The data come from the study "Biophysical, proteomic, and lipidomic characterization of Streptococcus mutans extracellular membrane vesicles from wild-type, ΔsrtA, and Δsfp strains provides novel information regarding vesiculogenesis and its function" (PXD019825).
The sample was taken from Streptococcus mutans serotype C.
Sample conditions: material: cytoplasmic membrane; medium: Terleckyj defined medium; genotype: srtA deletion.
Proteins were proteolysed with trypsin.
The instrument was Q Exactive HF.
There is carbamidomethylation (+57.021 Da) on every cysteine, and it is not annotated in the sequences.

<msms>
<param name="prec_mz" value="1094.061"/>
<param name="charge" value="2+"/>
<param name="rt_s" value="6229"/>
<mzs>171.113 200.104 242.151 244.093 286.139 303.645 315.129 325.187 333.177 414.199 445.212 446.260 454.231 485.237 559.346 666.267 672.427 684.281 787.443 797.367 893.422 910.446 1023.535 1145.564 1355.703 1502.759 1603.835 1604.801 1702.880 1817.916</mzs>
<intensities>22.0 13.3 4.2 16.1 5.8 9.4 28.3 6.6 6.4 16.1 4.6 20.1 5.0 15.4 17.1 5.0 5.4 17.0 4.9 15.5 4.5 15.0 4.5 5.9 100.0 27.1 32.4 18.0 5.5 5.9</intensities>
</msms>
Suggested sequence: AVAQDVTFPLNEDDIILGEK, probability 99%
PTMs: none
Molecular formula: C97H155N23O34
Theoretical neutral mass: 2186.1107 Da
Matched intensity: 82%
Backbone bonds with an ion: 13 of 19
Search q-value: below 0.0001
Species: Streptococcus mutans
Measured neutral mass: 2186.107 Da
Order not shown by the fragments: A1-V2, P9-L10, N11-D13, G18-K20
Fragment matches: b2 (171.113), int(AQ) (200.104), b3 (242.151), int(QD) (244.093), int(AQD) (315.129), int(PLN) (325.187), y3 (333.177), int(VAQD) (414.199), y4 (446.260), int(PLNE) (454.231), b5 (485.237), y5 (559.346), y6 (672.427), int(PLNEDD) (684.281), y7 (787.443), y10 (1145.564), y12 (1355.703), y13 (1502.759), y14 (1603.835), y15 (1702.880), y16 (1817.916)